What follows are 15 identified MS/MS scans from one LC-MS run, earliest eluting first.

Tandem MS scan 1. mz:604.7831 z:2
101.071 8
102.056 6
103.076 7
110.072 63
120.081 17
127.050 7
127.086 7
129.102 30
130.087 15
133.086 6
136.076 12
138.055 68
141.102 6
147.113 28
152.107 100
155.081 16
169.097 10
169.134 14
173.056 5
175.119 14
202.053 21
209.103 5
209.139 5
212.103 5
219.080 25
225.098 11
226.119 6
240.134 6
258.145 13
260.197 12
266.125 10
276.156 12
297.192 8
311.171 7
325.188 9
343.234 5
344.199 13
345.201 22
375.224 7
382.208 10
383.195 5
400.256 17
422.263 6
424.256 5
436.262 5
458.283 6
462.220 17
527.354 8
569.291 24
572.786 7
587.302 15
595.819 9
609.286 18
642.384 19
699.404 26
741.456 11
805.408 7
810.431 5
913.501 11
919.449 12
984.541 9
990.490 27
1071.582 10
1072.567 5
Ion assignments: imm(E) at 102.056, imm(F) at 120.081, y1-H2O at 129.102, y1-NH3 at 130.087, y1 at 147.113, b2-CH4SO at 155.081, b2 at 219.080, b3-CH4SO at 226.119, y2-H2O at 258.145, y2 at 276.156, int ANK[+68.0262] at 382.208, y4 at 462.220, prec-CH4SO 2+ at 572.786, y5 at 609.286, y6 at 805.408, y7 at 919.449, y8 at 990.490
Suggested sequence: AM[+15.9949]ANK[+68.0262]FGEEK (very high)
Elemental formula: C52H81N13O18S; Protein's organism: Escherichia coli

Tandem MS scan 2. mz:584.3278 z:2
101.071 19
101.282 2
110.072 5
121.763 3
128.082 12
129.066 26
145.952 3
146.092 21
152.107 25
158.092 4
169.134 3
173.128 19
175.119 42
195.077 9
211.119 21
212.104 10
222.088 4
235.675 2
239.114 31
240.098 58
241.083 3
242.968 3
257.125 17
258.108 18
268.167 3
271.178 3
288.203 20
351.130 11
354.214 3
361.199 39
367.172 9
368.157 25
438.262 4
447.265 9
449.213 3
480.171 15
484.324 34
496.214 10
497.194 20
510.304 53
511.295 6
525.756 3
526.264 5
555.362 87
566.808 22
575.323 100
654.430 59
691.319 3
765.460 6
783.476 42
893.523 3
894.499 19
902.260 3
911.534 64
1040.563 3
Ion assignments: a1 at 101.071, y1-NH3 at 158.092, y1 at 175.119, b2-H2O at 239.114, b2-NH3 at 240.098, b2 at 257.125, int QE at 258.108, int AK[+68.0262] at 268.167, y2-NH3 at 271.178, y2 at 288.203, b3-H2O at 367.172, b3-NH3 at 368.157, y7-H2O 2+ at 447.265, y3 at 484.324, b4-H2O at 496.214, b4-NH3 at 497.194, y8-H2O 2+ at 511.295, y4 at 555.362, prec-H2O 2+ at 575.323, y5 at 654.430, y6-H2O at 765.460, y6 at 783.476, y7-H2O at 893.523, y7-NH3 at 894.499, y7 at 911.534
Suggested sequence: QQQEVAK[+68.0262]LR (very high)
Elemental formula: C50H86N16O16; Protein's organism: Escherichia coli

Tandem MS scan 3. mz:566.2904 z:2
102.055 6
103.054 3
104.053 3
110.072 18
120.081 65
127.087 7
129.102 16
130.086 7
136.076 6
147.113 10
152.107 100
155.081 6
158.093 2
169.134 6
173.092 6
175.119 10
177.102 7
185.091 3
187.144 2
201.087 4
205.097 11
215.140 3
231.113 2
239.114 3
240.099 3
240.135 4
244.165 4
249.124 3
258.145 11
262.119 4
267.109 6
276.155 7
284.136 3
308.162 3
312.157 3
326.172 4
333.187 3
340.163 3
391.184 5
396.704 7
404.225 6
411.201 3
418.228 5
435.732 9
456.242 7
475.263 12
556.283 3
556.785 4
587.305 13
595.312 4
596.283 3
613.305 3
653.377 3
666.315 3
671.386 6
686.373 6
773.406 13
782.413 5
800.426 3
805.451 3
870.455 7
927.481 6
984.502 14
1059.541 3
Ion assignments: imm(E) at 102.055, imm(F) at 120.081, y1-H2O at 129.102, y1-NH3 at 130.086, y1 at 147.113, a2 at 177.102, b2 at 205.097, y2-H2O at 258.145, b3 at 262.119, y2 at 276.155, y3 at 391.184, y7 2+ at 435.732, y4 at 587.305, int PSVK[+68.0262]D at 595.312, y5 at 686.373, y6 at 773.406, y7 at 870.455, y8 at 927.481, y9 at 984.502
Suggested sequence: FGGPSVK[+68.0262]DEK (very high)
Elemental formula: C51H78N12O17; Protein's organism: Escherichia coli

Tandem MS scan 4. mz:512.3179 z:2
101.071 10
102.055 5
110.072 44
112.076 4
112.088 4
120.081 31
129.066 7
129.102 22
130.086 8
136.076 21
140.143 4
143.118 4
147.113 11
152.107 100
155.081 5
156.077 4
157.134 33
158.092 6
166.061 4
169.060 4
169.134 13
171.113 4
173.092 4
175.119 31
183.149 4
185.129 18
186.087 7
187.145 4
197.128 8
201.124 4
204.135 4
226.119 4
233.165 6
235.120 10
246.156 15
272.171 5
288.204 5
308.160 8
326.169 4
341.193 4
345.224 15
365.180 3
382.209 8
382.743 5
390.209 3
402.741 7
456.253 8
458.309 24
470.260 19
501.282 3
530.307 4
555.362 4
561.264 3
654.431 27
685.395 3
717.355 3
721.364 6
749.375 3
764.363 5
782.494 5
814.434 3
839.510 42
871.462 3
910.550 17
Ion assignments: imm(Q) at 101.071, imm(R-NH3) at 112.088, a2 at 157.134, y1-NH3 at 158.092, y1 at 175.119, b2 at 185.129, y2 at 246.156, y3 at 345.224, int GQK[+68.0262] at 382.209, y4 at 458.309, y5 at 654.431, y6 at 782.494, y7 at 839.510, y8 at 910.550
Suggested sequence: LAGQK[+68.0262]LVAR (very high)
Elemental formula: C46H82N14O12; Protein's organism: Escherichia coli

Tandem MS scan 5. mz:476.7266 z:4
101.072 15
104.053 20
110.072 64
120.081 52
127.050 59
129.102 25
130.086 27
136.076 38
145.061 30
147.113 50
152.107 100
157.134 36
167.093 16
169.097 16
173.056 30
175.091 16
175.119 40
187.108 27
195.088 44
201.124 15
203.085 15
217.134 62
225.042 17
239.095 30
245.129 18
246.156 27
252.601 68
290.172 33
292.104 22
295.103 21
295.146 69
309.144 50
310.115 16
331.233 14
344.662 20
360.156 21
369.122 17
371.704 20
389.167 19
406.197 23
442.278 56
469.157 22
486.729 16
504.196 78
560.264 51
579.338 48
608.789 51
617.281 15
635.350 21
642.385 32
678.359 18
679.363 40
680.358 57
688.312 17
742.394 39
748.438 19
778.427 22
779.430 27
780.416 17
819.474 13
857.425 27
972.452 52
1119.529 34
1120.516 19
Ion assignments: imm(H) at 110.072, imm(F) at 120.081, imm(Y) at 136.076, a2 at 167.093, int AP at 169.097, y1 at 175.119, b2 at 195.088, int PF-CO at 217.134, int PF at 245.129, y2 at 246.156, b5 2+ at 252.601, y4 2+ at 290.172, b6 2+ at 309.144, int GHD at 310.115, b7 2+ at 344.662, int PFD at 360.156, y5 2+ at 371.704, b4 at 389.167, y9 3+ at 406.197, y3 at 442.278, y7 2+ at 486.729, b5 at 504.196, y8 2+ at 560.264, y4 at 579.338, y9 2+ at 608.789, b6 at 617.281, b7 at 688.312, y5 at 742.394, y6 at 857.425, y7 at 972.452, y8 at 1119.529
Suggested sequence: GHGHDLAPFDDYHK[+68.0262]AR (very high)
Elemental formula: C85H118N26O25; Protein's organism: Escherichia coli

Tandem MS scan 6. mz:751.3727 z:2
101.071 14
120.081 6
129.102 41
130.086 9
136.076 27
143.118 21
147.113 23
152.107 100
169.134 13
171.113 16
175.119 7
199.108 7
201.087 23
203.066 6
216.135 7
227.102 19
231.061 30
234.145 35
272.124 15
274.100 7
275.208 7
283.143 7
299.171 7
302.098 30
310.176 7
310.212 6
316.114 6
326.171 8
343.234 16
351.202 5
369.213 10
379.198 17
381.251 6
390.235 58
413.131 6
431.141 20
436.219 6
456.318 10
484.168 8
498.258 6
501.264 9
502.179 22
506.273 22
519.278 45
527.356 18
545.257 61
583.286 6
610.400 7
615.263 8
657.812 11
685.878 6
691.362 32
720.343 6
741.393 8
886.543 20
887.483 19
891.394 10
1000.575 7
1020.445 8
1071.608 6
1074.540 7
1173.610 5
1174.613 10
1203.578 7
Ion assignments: imm(Q) at 101.071, y1-H2O at 129.102, y1-NH3 at 130.086, imm(Y) at 136.076, a2 at 143.118, y1 at 147.113, b2 at 171.113, b3 at 299.171, y2 at 310.176, y4 at 583.286, y10-NH3 2+ at 657.812, y5 at 720.343, y8 at 1074.540, y9 at 1203.578
Suggested sequence: GIQESAK[+68.0262]HSWYK (high)
Elemental formula: C69H100N18O20; Protein's organism: Escherichia coli

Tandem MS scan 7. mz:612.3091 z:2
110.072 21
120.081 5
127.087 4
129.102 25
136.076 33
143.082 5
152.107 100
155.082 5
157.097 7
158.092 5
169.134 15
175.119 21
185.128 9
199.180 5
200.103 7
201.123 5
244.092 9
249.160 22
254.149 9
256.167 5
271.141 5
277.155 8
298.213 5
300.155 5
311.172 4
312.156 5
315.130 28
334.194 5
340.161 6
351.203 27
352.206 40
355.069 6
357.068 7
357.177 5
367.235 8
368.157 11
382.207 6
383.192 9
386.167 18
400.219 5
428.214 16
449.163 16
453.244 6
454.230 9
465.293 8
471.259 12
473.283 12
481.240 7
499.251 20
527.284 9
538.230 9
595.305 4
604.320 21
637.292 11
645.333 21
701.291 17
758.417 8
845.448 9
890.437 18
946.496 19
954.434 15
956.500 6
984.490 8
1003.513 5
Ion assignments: a2 at 129.102, imm(Y) at 136.076, b2 at 157.097, y1-NH3 at 158.092, y1 at 175.119, y4 at 538.230, y5-CH4SO at 637.292, y5 at 701.291, y7-CH4SO at 890.437, y7 at 954.434
Suggested sequence: GVIGK[+68.0262]YTM[+15.9949]DR (very high)
Elemental formula: C53H86N14O17S; Protein's organism: Escherichia coli

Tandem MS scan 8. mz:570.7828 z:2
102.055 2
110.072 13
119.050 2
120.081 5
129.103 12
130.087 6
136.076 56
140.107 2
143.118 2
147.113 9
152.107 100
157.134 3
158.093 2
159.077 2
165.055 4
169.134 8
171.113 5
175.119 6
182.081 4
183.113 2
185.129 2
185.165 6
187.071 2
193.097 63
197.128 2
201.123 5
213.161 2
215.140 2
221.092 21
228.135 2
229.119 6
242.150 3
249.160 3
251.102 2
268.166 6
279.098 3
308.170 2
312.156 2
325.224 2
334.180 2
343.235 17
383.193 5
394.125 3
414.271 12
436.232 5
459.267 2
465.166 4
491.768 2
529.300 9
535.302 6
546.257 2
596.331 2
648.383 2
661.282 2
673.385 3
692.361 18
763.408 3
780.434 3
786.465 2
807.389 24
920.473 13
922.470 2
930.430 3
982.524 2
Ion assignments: y1-H2O at 129.103, y1-NH3 at 130.087, imm(Y) at 136.076, y1 at 147.113, int DA-CO at 159.077, int DA at 187.071, a2 at 193.097, int LD-CO at 201.123, b2 at 221.092, int LD at 229.119, int DY-CO at 251.102, int AK[+68.0262] at 268.166, int DY at 279.098, y2-H2O at 325.224, b3 at 334.180, y2 at 343.235, int DAK[+68.0262] at 383.193, int DYD at 394.125, y3 at 414.271, y4 at 529.300, int YDAK[+68.0262] at 546.257, y5 at 692.361, y6 at 807.389, y7 at 920.473
Suggested sequence: GYLDYDAK[+68.0262]K (very high)
Elemental formula: C53H77N11O17; Protein's organism: Escherichia coli

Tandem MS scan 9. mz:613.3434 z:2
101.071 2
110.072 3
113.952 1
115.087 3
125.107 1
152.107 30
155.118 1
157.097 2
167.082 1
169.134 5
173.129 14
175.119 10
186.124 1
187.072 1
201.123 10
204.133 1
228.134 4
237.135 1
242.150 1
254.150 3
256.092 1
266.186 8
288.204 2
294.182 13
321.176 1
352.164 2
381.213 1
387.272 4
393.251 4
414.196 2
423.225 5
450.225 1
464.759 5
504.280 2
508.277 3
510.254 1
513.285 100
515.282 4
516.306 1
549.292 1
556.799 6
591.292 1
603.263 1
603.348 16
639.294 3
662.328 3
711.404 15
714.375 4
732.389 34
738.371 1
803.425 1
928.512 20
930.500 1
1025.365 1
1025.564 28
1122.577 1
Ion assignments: a2 at 173.129, y1 at 175.119, b2 at 201.123, int PK[+68.0262]-CO at 266.186, y2 at 288.204, int PK[+68.0262] at 294.182, int SPK[+68.0262] at 381.213, y3 at 387.272, int PK[+68.0262]E at 423.225, y7 2+ at 464.759, y8-H2O 2+ at 504.280, int SPK[+68.0262]E at 510.254, y8 2+ at 513.285, y9 2+ at 556.799, y5 at 603.348, y6-H2O at 714.375, y6 at 732.389, int PK[+68.0262]ESEV at 738.371, y7 at 928.512, y8 at 1025.564
Suggested sequence: LSPK[+68.0262]ESEVLR (very high)
Elemental formula: C54H92N14O18; Protein's organism: Escherichia coli

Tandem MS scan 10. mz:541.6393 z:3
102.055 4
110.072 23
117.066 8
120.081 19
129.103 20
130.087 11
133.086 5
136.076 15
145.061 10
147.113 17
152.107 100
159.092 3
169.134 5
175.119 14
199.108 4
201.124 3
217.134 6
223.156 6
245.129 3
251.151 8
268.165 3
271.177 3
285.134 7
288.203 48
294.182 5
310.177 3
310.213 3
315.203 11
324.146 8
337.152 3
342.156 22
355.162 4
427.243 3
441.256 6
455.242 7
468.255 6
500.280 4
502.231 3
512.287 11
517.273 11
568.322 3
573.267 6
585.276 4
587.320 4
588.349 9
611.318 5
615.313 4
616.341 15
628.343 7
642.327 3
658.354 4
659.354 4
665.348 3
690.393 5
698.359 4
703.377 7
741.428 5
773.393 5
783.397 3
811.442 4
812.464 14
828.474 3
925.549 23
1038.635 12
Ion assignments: imm(H) at 110.072, a2 at 117.066, imm(F) at 120.081, b2 at 145.061, y1 at 175.119, y2-NH3 at 271.177, y2 at 288.203, int GFH at 342.156, int GFHI at 455.242, y4 at 517.273, b6 at 585.276, y9 2+ at 588.349, y5 at 616.341, b12-H2O 2+ at 659.354, y11 2+ at 690.393, b7 at 698.359, b8 at 811.442, y6 at 812.464, y7 at 925.549, y8 at 1038.635
Suggested sequence: SGVGFHILK[+68.0262]VNDLR (very high)
Elemental formula: C74H119N21O20; Protein's organism: Escherichia coli

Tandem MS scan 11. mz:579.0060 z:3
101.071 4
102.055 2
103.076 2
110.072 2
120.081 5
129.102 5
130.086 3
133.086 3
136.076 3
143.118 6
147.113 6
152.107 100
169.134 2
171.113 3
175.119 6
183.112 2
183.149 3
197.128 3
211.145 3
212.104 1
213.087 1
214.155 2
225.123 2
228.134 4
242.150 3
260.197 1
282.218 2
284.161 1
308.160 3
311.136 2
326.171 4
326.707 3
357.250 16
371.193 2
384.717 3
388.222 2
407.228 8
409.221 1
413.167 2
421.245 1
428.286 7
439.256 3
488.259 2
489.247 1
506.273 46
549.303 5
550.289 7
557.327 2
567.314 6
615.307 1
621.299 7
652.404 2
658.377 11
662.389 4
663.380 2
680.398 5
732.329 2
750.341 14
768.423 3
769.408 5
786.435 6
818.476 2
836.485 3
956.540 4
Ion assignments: a1 at 101.071, imm(E) at 102.055, y1-H2O at 129.102, y1-NH3 at 130.086, y1 at 147.113, a2 at 214.155, b2-NH3 at 225.123, b2 at 242.150, y2 at 260.197, b4 2+ at 284.161, y3 at 357.250, b3 at 371.193, y7-H2O 2+ at 384.717, int LEK[+68.0262]-H2O at 421.245, y4 at 428.286, int LEK[+68.0262] at 439.256, b4-H2O at 549.303, b4-NH3 at 550.289, y5 at 557.327, b4 at 567.314, a5 at 652.404, y6 at 658.377, b5-H2O at 662.389, b5 at 680.398, y7-H2O at 768.423, y7-NH3 at 769.408, y7 at 786.435, b7-H2O at 818.476, b7 at 836.485, y9 at 956.540
Suggested sequence: QLEK[+68.0262]IVGLQTEAPLK (very high)
Elemental formula: C79H135N19O24; Protein's organism: Escherichia coli

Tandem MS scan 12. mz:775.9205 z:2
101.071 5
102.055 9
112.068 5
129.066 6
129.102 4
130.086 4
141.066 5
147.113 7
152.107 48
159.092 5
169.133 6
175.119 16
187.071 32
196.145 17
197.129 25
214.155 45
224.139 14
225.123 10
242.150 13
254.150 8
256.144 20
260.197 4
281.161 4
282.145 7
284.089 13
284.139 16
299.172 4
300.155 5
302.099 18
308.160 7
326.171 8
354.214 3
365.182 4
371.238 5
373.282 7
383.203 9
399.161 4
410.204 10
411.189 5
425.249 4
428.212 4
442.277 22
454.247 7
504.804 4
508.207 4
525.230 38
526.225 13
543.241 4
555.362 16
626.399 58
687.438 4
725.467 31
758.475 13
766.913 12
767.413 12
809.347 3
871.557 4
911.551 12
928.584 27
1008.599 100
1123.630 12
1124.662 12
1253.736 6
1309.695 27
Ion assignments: a1 at 101.071, imm(E) at 102.055, imm(W) at 159.092, y1 at 175.119, int GE at 187.071, a2 at 214.155, b2-H2O at 224.139, b2-NH3 at 225.123, b2 at 242.150, int PW-CO at 256.144, b3-H2O at 281.161, b3-NH3 at 282.145, int GED-H2O at 284.089, int PW at 284.139, b3 at 299.172, int LGE at 300.155, int GED at 302.099, y2-NH3 at 354.214, y2 at 371.238, b4-H2O at 410.204, b4-NH3 at 411.189, y3-NH3 at 425.249, b4 at 428.212, y3 at 442.277, int PWVA at 454.247, y8 2+ at 504.804, b5-H2O at 525.230, b5 at 543.241, y4 at 555.362, y5 at 626.399, y6 at 725.467, prec-H2O 2+ at 766.913, prec-NH3 2+ at 767.413, b7-NH3 at 809.347, y7 at 911.551, y8 at 1008.599, y9 at 1123.630, y11 at 1309.695
Suggested sequence: QLGEDPWVAIAK[+68.0262]R (very high)
Elemental formula: C71H111N19O20; Protein's organism: Escherichia coli

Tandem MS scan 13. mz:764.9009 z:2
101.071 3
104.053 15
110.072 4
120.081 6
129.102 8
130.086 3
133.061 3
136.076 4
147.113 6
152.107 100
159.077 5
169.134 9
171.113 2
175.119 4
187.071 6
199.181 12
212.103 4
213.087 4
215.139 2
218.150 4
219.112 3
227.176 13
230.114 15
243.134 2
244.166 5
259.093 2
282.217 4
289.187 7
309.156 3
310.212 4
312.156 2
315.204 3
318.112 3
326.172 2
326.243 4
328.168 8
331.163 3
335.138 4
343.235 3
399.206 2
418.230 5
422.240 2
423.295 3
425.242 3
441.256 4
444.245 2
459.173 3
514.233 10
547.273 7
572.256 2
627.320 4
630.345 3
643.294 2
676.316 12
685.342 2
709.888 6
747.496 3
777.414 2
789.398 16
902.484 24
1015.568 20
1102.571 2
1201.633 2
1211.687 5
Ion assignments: imm(M) at 104.053, y1-H2O at 129.102, y1-NH3 at 130.086, y1 at 147.113, a2 at 159.077, b2 at 187.071, y2 at 218.150, y3 at 289.187, b3 at 318.112, int AMK[+68.0262] at 399.206, y4 at 418.230, int K[+68.0262]LL at 423.295, int MK[+68.0262]L at 441.256, int EEEA at 459.173, b4 at 514.233, y5 at 547.273, b5 at 627.320, y6 at 676.316, y7 at 789.398, y8 at 902.484, y9 at 1015.568, y10 at 1211.687
Suggested sequence: DAMK[+68.0262]LLIEEEAAK (very high)
Elemental formula: C67H113N15O23S; Protein's organism: Escherichia coli

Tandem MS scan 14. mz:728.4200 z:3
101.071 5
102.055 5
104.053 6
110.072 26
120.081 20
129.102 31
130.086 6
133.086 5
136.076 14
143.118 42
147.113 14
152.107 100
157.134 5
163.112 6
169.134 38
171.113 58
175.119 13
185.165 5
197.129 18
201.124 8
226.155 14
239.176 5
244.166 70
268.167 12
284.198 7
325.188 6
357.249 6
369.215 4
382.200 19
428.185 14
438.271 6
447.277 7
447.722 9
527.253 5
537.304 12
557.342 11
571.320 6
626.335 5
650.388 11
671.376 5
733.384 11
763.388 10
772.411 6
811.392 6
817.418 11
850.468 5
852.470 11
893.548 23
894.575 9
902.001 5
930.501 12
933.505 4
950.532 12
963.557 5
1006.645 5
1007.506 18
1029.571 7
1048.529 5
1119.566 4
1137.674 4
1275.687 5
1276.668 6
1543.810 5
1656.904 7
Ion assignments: imm(M) at 104.053, imm(H) at 110.072, y1-H2O at 129.102, y1-NH3 at 130.086, a2 at 143.118, y1 at 147.113, b2 at 171.113, y2-H2O at 226.155, y2 at 244.166, int PVA at 268.167, b3 at 284.198, int PVAG at 325.188, y3 at 357.249, int ATK[+68.0262] at 369.215, y8-H2O 2+ at 438.271, y8 2+ at 447.277, int PATK[+68.0262]A at 537.304, int PATK[+68.0262]AI at 650.388, y16 2+ at 852.470, y8 at 893.548, y17 2+ at 902.001, y18 2+ at 950.532, y10 at 1137.674
Suggested sequence: AVIPVAGLGMHMLPATK[+68.0262]AIPK (very high)
Elemental formula: C101H171N25O24S2; Protein's organism: Escherichia coli

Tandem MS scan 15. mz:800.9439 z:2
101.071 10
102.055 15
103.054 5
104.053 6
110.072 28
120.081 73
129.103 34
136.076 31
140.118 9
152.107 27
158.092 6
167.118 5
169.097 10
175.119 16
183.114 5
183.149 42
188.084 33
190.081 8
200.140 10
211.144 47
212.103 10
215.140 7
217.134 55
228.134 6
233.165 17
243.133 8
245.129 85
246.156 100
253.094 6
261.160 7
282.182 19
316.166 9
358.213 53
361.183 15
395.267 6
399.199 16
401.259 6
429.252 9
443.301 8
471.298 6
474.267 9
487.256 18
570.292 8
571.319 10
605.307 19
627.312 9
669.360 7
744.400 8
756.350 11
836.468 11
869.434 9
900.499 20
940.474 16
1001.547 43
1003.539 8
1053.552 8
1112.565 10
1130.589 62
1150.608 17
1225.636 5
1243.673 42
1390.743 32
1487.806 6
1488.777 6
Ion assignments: imm(E) at 102.055, imm(M) at 104.053, imm(F) at 120.081, y1-NH3 at 158.092, y1 at 175.119, a2 at 183.149, b2 at 211.144, int IE-CO at 215.140, int PF-CO at 217.134, int FI-CO at 233.165, int IE at 243.133, int PF at 245.129, y2 at 246.156, int FI at 261.160, b3 at 358.213, y3 at 361.183, a4 at 443.301, b4 at 471.298, y4 at 474.267, int PFIE at 487.256, y5 at 605.307, b11-H2O 2+ at 669.360, y12 2+ at 744.400, y7 at 900.499, y8 at 1001.547, y9 at 1130.589, y10 at 1243.673, y11 at 1390.743, y12 at 1487.806
Suggested sequence: IPFIETVK[+68.0262]MLDAR (very high)
Elemental formula: C74H121N17O20S; Protein's organism: Escherichia coli

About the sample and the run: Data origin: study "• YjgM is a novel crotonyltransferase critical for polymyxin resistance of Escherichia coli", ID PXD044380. The specimen is from Escherichia coli. The study asks whether lysine crotonylation occurs in Escherichia coli and how the crotonyltransferase YjgM affects polymyxin resistance through crotonylation of PmrA. Crotonylated peptides were enriched from whole-cell protein digests and analysed by LC-MS/MS. Only one wild-type run is deposited here. Whole-cell protein digested with trypsin; crotonyl-lysine peptides enriched with anti-crotonyl resin; nanoLC on a 15 cm C18 column with a 40 min gradient; NSI Q Exactive Plus MS/MS. Recorded for this sample: material: whole-cell protein; genotype: wild type; extract: crotonyl-lysine peptide enrichment. Digestion enzyme: trypsin. MS2 fragmentation method: HCD.